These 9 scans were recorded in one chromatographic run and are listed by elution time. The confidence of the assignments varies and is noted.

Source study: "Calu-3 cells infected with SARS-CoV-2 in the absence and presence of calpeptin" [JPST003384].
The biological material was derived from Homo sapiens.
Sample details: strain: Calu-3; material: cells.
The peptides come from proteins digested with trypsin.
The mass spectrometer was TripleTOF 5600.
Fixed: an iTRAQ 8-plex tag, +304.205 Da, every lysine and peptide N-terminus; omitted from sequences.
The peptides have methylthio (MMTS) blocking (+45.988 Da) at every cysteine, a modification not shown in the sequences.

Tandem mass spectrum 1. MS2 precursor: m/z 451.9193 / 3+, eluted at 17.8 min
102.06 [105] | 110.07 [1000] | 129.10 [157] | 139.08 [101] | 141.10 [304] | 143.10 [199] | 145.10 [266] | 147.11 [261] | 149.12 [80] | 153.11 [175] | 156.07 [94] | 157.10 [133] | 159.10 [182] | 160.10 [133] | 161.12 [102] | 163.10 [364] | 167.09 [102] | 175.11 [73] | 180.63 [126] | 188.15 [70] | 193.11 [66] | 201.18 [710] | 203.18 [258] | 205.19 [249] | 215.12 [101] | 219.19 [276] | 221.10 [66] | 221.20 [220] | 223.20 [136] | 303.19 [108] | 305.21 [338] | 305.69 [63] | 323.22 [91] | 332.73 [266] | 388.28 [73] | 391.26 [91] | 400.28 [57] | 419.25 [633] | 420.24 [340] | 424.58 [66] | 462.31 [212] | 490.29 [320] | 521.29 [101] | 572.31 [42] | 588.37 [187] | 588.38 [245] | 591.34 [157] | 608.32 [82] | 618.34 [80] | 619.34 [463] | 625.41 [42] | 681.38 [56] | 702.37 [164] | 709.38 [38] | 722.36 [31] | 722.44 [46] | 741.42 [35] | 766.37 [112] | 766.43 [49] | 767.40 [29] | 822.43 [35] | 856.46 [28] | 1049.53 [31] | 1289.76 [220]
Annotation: 588.38 (y2 +HK); 420.24 (b1 +D); 521.29 (b2 +T); 608.32 (b3 +S); 709.38 (b4 +T); 681.38 (a4); 110.07 (Imm-H); 305.21 (cleaved tag)
Peptide candidates:
1. DTSTGHK 40%

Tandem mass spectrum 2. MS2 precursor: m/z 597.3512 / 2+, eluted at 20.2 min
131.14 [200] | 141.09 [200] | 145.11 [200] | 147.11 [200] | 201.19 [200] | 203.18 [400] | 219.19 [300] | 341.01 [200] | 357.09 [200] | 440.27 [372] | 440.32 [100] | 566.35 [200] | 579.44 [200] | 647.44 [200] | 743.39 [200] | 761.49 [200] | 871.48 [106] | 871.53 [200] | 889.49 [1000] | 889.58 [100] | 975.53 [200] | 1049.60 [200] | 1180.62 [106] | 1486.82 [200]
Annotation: none made
Peptide candidates: not identified

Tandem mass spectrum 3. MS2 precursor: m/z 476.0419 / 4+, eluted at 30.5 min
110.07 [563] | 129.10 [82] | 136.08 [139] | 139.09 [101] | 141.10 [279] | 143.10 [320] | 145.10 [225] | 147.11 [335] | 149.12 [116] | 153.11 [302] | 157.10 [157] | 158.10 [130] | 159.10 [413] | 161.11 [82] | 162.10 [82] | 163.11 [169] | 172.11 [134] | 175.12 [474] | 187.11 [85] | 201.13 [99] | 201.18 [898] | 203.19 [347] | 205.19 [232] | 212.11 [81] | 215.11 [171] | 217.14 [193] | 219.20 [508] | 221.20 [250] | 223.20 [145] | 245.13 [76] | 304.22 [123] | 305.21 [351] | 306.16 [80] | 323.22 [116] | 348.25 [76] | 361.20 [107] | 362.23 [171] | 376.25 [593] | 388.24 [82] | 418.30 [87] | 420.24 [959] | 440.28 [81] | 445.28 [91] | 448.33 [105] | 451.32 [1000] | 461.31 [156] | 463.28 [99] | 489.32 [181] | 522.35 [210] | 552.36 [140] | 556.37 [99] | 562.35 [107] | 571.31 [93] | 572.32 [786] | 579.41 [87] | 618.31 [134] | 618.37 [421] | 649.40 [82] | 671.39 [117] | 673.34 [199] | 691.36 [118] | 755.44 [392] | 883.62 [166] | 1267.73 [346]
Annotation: none made
Peptide candidates: no confident match

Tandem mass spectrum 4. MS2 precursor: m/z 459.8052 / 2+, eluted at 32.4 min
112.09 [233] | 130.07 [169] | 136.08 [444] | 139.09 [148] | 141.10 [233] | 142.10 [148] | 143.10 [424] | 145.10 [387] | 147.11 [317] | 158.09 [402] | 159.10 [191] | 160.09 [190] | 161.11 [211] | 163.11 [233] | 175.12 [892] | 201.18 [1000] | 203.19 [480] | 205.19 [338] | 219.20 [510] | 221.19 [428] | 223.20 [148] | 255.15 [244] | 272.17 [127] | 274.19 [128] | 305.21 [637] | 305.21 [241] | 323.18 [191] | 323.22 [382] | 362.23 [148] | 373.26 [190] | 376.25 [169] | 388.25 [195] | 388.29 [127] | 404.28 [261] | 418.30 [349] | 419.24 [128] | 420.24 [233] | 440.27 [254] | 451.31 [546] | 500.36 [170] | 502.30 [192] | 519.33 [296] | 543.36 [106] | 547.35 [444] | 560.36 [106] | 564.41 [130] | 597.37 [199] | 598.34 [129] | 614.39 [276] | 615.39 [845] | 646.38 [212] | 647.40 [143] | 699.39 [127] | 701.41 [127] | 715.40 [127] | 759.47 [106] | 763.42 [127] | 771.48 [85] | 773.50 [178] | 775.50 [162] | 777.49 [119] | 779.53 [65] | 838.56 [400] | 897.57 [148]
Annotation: none made
Peptide candidates: unidentified

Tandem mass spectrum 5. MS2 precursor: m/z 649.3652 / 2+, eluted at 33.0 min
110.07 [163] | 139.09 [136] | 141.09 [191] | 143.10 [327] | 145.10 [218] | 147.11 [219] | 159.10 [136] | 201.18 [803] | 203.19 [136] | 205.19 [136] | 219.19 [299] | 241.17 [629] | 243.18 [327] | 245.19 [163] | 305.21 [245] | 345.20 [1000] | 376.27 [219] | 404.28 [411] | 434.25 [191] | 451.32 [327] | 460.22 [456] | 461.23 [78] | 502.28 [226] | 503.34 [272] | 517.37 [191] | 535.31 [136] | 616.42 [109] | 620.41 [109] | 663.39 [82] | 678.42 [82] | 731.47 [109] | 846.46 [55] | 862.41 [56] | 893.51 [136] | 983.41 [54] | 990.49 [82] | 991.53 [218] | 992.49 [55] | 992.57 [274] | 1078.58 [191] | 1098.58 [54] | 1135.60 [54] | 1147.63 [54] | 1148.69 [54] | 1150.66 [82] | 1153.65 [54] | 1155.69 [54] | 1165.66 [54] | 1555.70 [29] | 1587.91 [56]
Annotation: 404.28 (b1 +V); 503.34 (b2 +V); 893.51 (b6); 992.57 (b7 +V); 305.21 (cleaved tag)
Peptide candidates:
1. VVGFDAVMR 35%

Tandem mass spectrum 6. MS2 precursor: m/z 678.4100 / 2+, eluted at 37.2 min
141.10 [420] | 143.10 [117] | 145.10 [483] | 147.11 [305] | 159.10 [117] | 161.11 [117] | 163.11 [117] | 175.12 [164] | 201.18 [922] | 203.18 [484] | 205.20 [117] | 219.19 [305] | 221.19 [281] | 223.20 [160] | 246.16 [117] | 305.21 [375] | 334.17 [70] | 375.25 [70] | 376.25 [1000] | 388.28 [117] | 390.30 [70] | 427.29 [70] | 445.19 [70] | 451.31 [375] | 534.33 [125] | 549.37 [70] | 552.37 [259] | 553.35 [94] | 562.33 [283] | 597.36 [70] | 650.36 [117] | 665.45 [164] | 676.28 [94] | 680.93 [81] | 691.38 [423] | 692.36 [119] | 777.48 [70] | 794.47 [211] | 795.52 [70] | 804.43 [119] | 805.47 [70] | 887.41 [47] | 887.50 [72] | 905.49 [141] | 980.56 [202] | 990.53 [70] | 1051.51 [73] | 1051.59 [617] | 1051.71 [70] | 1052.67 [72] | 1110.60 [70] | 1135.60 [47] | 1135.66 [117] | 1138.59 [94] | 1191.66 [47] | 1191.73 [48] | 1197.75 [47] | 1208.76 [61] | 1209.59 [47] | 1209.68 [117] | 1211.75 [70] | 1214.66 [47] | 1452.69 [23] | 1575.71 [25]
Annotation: none made
Peptide candidates: no confident match

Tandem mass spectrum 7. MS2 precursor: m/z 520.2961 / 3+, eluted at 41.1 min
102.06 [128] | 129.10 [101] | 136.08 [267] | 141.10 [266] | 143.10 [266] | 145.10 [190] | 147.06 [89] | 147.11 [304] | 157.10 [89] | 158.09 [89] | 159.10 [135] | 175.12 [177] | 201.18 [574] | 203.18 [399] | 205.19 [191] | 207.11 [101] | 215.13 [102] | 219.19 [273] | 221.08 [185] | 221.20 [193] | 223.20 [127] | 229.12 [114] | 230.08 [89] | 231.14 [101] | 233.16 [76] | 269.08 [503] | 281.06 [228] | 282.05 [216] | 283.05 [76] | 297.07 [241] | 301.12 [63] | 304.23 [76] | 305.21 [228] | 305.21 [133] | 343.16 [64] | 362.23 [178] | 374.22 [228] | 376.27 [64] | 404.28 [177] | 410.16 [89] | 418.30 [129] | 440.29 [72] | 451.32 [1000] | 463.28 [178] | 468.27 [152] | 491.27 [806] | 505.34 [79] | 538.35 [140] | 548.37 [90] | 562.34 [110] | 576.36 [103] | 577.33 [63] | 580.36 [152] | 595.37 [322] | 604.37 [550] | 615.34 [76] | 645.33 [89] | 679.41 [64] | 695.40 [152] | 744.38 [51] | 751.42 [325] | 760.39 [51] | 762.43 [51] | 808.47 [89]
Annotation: 451.32 (y1 +K); 580.36 (y2 +E); 695.40 (y3 +D); 808.47 (y4 +L); 362.23 (b1 +G); 491.27 (b2 +E); 604.37 (b3 +I); 751.42 (b4 +F); 463.28 (a2); 576.36 (a3); 305.21 (cleaved tag)
Peptide candidates:
1. GEIFLDEK 85%
Chemical formula: C57[13C]14H115N15[15N]2O21
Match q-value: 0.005

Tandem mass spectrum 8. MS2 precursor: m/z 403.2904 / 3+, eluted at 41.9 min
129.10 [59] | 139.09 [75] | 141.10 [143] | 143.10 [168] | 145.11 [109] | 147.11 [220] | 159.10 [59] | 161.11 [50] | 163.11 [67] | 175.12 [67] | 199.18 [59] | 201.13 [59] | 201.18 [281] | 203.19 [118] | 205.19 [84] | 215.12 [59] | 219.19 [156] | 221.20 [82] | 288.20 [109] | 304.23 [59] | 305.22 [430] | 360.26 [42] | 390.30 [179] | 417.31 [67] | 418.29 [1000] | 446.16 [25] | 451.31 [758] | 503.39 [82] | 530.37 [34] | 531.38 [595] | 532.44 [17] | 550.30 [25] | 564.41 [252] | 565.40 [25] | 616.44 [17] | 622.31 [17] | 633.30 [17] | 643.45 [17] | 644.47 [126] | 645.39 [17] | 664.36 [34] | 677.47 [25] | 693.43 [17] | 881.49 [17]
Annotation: none made
Peptide candidates: unassigned

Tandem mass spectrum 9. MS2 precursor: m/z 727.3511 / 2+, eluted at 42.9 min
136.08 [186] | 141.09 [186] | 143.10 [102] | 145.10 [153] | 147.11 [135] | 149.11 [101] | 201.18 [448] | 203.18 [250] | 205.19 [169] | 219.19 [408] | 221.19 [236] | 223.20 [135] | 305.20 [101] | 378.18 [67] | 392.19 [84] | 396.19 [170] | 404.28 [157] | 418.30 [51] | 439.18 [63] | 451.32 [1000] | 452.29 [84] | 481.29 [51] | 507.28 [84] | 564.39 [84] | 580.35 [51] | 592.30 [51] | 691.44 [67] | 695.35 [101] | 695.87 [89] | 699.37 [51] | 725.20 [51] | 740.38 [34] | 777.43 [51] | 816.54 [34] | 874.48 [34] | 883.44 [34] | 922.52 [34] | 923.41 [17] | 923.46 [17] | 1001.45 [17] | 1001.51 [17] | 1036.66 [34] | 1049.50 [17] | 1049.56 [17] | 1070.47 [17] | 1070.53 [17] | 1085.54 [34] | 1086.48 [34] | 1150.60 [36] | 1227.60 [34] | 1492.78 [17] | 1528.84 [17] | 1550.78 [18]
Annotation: none made
Peptide candidates: no peptide assigned